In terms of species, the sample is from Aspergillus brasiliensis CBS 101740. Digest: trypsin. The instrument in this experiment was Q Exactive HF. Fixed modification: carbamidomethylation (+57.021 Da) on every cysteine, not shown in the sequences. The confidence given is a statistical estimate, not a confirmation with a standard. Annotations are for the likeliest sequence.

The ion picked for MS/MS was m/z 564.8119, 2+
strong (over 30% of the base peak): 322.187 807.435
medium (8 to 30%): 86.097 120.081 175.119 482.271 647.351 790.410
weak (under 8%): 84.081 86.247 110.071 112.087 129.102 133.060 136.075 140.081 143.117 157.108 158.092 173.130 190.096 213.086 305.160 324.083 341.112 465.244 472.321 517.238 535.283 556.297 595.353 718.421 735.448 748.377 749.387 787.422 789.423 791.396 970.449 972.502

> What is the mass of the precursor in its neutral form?
1127.609 Da, i.e. (m/z − 1.00728) × 2.

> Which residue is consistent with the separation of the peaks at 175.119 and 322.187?
The spacing comes out at 147.068. That corresponds to phenylalanine (F), residue mass 147.068.

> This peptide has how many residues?
Residues: 9.

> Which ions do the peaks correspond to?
{"175.12": "y1 +R", "322.19": "y2 +F", "647.35": "y5 +LPD", "972.50": "y8 +PLD", "482.27": "b4", "595.35": "b5 +L", "807.44": "b7 +PD", "157.11": "y1-H2O", "158.09": "y1-NH3", "305.16": "y2-NH3", "517.24": "y4-NH3", "465.24": "b4-NH3", "789.42": "b7-H2O", "790.41": "b7-NH3", "556.30": "precursor-NH3^2", "213.09": "internal PD", "86.10": "Imm-L/I", "112.09": "Imm-R-NH3", "120.08": "Imm-F"}

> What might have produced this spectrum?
{"RPLDLPDFR": "99%"}

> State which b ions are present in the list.
b4, b5 and b7.

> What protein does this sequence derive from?
Xylulose 5-phosphate/Fructose 6-phosphate phosphoketolase N-terminal domain-containing protein (ASPBRDRAFT_137379, A0A1L9U589), residues 389 to 397.

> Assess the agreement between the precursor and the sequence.
m/z calculated: 564.8116. Resulting error: +0.4 ppm.

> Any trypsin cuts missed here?
Zero missed sites.